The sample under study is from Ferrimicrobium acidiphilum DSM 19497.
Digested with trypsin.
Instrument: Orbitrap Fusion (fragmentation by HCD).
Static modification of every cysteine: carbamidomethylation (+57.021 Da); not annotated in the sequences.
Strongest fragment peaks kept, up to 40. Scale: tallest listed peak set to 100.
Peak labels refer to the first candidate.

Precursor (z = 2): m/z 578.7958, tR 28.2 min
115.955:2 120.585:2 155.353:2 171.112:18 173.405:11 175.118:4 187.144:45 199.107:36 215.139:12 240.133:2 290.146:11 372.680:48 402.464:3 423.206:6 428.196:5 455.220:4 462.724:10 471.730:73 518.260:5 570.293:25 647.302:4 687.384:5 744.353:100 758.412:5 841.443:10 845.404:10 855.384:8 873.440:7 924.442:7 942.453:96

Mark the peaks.
ion	m/z
y1 +R	175.118
y2 +D	290.146
y4 +LD	518.260
y5 +E	647.302
y6 +P	744.353
y6^2	372.680
y7 +T	845.404
y7^2	423.206
y8 +P	942.453
y8^2	471.730
b2 +TL	215.139
y8-H2O	924.442
y8-H2O^2	462.724
a2	187.144
p-NH3^2	570.293
internal PT-CO	171.112
internal PT	199.107

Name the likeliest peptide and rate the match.
* TLPTPELDDR: secure

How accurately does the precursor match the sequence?
The error is -0.1 ppm, given a calculated m/z of 578.7959.